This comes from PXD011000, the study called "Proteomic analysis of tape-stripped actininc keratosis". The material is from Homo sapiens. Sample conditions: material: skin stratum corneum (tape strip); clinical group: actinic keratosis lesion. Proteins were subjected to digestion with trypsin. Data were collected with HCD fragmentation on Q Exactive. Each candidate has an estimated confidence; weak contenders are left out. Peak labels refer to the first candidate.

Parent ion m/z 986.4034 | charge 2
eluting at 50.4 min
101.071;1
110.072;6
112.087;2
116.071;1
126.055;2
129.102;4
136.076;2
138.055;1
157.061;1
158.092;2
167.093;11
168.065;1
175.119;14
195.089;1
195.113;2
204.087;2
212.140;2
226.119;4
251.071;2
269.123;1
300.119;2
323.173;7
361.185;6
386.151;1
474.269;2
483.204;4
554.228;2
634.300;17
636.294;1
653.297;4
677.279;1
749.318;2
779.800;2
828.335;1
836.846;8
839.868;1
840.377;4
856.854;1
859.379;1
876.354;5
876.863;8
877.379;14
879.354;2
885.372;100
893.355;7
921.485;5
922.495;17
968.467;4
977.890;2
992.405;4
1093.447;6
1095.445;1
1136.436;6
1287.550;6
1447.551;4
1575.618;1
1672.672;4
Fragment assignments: 101.071 (Imm-Q); 110.072 (Imm-H); 112.087 (Imm-R-NH3); 158.092 (y1-NH3); 175.119 (y1); 195.113 (int. PP); 226.119 (int. PQ); 300.119 (b3); 323.173 (int. PPQ); 361.185 (y3); 386.151 (int. PQC(cam)); 474.269 (y4); 483.204 (int. PPQC(cam)); 634.300 (y5); 677.279 (int. PPQC(cam)H(cam)); 749.318 (y6); 779.800 (y12-NH3^2); 828.335 (y13-NH3^2); 836.846 (y13^2); 859.379 (y7-H2O); 876.354 (y14-H2O^2); 876.863 (y14-NH3^2); 877.379 (y7); 879.354 (b7); 885.372 (y14^2); 977.890 (precursor-NH3^2); 992.405 (y8); 1093.447 (y9); 1287.550 (y10); 1447.551 (y11); 1575.618 (y12); 1672.672 (y13)
Sequences that fit: {"SDPPQC(cam)H(cam)TDQDC(cam)LGER": "90%"}
Explained intensity: 74%
Cleavages seen: 13 of 15
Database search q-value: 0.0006
Protein's organism: Homo sapiens
Measured neutral mass: 1970.792 Da